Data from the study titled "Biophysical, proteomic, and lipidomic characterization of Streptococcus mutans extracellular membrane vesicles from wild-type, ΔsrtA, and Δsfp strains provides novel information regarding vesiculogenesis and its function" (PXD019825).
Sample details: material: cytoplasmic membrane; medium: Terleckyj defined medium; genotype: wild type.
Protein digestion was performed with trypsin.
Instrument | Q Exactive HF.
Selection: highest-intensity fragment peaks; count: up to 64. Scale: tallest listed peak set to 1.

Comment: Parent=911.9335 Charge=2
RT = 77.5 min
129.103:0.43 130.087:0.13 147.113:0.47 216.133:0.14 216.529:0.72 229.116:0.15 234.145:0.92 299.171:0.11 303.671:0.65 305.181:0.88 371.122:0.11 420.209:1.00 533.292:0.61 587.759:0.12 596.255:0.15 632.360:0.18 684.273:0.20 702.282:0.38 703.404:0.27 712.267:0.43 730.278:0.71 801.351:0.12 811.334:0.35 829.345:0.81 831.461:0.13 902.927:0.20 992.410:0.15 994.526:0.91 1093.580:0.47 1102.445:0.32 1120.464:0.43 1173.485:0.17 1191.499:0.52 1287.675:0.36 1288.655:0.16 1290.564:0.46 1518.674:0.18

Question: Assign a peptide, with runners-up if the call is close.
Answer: EGDSFGHVYQAVIDASK
Estimated confidence: very strong, 99%

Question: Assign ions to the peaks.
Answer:
| m/z | ion |
|---|---|
| 129.103 | y1-H2O |
| 130.087 | y1-NH3 |
| 147.113 | y1 |
| 216.133 | y2-H2O |
| 229.116 | ID internal |
| 234.145 | y2 |
| 299.171 | QAV internal |
| 305.181 | y3 |
| 371.122 | b4-H2O |
| 420.209 | y4 |
| 533.292 | y5 |
| 596.255 | b11^2 |
| 632.360 | y6 |
| 702.282 | a7 |
| 703.404 | y7 |
| 712.267 | b7-H2O |
| 730.278 | b7 |
| 801.351 | a8 |
| 811.334 | b8-H2O |
| 829.345 | b8 |
| 831.461 | y8 |
| 902.927 | p-H2O^2 |
| 992.410 | b9 |
| 994.526 | y9 |
| 1093.580 | y10 |
| 1102.445 | b10-H2O |
| 1120.464 | b10 |
| 1173.485 | b11-H2O |
| 1191.499 | b11 |
| 1287.675 | y12 |
| 1290.564 | b12 |
| 1518.674 | b14 |